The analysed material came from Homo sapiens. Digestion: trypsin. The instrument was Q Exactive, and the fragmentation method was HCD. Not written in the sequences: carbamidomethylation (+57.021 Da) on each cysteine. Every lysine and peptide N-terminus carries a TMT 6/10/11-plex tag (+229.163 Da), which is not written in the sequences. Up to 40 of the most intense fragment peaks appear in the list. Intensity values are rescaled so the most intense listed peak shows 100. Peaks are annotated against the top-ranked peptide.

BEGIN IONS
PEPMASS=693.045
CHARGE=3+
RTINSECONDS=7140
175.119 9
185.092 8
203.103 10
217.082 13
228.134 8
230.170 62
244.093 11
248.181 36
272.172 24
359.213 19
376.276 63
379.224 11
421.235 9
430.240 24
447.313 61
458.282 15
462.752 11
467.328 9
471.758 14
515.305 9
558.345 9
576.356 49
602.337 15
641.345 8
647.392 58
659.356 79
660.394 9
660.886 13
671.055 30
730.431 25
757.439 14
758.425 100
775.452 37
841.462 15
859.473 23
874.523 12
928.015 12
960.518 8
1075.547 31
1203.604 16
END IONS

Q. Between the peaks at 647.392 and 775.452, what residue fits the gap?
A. The gap is 128.060, which matches glutamine (Q), residue mass 128.059.

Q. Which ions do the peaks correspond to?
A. 376.276: y1 | 447.313: y2 | 576.356: y3 | 647.392: y4 | 775.452: y5 | 874.523: y6 | 359.213: b1 | 458.282: b2 | 515.305: b3 | 602.337: b4 | 659.356: b5 | 758.425: b6 | 859.473: b7 | 960.518: b8 | 1075.547: b9 | 1203.604: b10 | 558.345: y3-H2O | 757.439: y5-H2O | 379.224: y5-H2O++ | 641.345: b5-H2O | 841.462: b7-H2O | 730.431: a6 | 185.092: int. TT-H2O | 203.103: int. TT | 217.082: int. TD | 228.134: int. QV | 244.093: int. DQ | 230.170: tag ion

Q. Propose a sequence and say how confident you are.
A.
1. Q[Deamidated]VGSGVTTDQVQAEAK, probability 99%